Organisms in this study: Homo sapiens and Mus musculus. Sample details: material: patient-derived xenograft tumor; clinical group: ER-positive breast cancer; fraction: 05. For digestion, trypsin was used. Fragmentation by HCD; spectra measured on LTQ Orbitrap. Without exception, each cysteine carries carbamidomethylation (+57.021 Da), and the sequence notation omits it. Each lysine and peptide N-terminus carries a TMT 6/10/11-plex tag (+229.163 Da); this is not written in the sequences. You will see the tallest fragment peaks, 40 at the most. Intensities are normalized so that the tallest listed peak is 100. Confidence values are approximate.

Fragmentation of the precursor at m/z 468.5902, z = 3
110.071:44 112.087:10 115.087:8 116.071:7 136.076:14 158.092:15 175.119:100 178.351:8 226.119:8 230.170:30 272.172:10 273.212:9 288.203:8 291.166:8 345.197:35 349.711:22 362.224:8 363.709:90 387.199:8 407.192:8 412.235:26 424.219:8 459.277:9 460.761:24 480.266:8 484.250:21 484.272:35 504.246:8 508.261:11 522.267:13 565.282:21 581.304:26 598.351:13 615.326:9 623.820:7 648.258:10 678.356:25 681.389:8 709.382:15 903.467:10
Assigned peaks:
| m/z | ion |
|---|---|
| 175.119 | y(1)+ +R |
| 387.199 | y(3)+ +PD |
| 484.250 | y(4)+ +P |
| 581.304 | y(5)+ +P |
| 678.356 | y(6)+ +P |
| 903.467 | y(8)+ +PQ |
| 345.197 | b(1)+ +D |
| 598.351 | b(3)+ +RP |
| 363.709 | b(4)++ +Q |
| 412.235 | b(5)++ +P |
| 460.761 | b(6)++ +P |
| 615.326 | b(9)++ +PPD |
| 158.092 | y(1)-NH3+ |
| 484.272 | b(2)-NH3+ |
| 291.166 | b(3)-NH3++ |
| 709.382 | b(4)-NH3+ |
| 226.119 | PQ internal |
| 407.192 | PPPD internal |
| 504.246 | PPPPD internal |
| 112.087 | immonium R-NH3 |
| 230.170 | cleaved tag |
Putative peptide: DRPQPPPPDR
Estimated probability: 0.99
Close rivals: none
PTMs: only the fixed ones
Formula: C58[13C]4H99N18[15N]O18
Bonds covered: 8 of 9